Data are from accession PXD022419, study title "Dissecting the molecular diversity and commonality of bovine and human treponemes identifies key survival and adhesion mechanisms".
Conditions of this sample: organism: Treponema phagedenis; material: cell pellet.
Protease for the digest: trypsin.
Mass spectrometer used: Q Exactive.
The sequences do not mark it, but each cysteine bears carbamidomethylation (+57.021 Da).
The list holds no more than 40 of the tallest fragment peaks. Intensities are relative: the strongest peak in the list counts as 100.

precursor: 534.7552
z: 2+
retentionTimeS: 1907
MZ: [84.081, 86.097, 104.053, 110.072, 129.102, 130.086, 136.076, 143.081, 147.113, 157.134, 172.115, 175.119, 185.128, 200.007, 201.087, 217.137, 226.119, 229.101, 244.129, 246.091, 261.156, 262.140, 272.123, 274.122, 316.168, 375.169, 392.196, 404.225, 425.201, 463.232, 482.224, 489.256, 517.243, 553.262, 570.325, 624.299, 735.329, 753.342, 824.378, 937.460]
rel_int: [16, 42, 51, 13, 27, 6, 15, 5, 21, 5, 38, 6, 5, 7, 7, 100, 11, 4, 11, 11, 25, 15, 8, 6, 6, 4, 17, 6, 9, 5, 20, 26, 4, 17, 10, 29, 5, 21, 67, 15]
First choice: MLAEAAGYDK
Assignment confidence: confident, 99%
PTMs: none | Elemental formula: C46H73N11O16S | Error: +0.1 ppm | Matched intensity: 73% | Protein: tRNA pseudouridine synthase B (truB, A0A0B7GYY1) | Protein positions: 219-228 | Precursor neutral mass: 1067.496 Da | Termini: one end was not made by the enzyme | Order not fixed by the main ion series: none
Fragment ions: 84.081 is imm K-NH3 | 86.097 is imm L/I | 104.053 is imm M | 129.102 is y1-H2O | 130.086 is y1-NH3 | 136.076 is imm Y | 143.081 is int(AA) | 147.113 is y1 | 157.134 is int(LA-CO) | 185.128 is int(LA) | 201.087 is int(AE) | 217.137 is a2 | 244.129 is y2-H2O | 262.140 is y2 | 272.123 is int(AEA) | 316.168 is b3 | 425.201 is y3 | 482.224 is y4 | 553.262 is y5 | 624.299 is y6 | 735.329 is y7-H2O | 753.342 is y7 | 824.378 is y8 | 937.460 is y9